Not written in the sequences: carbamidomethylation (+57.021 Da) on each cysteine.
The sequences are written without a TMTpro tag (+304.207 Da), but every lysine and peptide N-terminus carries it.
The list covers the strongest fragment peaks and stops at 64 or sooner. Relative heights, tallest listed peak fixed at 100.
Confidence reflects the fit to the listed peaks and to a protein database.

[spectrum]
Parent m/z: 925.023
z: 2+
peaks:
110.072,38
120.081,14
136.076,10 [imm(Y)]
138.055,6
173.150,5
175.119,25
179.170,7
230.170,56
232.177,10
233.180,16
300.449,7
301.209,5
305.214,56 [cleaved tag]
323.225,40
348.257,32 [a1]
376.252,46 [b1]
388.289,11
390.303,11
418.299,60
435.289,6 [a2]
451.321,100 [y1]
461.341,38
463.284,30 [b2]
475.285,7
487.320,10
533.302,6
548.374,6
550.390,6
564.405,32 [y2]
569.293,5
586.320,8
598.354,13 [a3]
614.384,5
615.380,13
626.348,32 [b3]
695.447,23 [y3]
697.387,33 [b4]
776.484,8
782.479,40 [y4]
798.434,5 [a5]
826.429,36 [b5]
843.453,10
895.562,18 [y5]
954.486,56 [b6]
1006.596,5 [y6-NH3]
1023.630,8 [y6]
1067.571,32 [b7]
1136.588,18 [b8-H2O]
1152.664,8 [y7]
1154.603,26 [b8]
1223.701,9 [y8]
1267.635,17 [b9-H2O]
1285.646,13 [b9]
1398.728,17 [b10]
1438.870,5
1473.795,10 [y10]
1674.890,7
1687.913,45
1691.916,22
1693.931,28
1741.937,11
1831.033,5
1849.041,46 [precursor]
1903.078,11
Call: ASYAEQLSMLK
Estimated confidence: very strong, 99%
PTMs: only the fixed ones | Formula: C70[13C]14H139N15[15N]4O24S | Theoretical neutral mass: 1848.0312 Da | Intensity explained: 58% | Backbone bonds with an ion: 10 of 10 | Protein: Nuclear mitotic apparatus protein 1 (NUMA1, Q14980) | Residues: 1431-1441 | Species: Homo sapiens | Order taken from the database: none

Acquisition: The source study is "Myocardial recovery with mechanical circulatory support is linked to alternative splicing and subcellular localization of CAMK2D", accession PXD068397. The sample material stems from Homo sapiens. Peptides were generated by digestion with trypsin. Instrument | Q Exactive HF-X. Where isotope peaks gave a fragment's charge, it was converted to its singly charged m/z.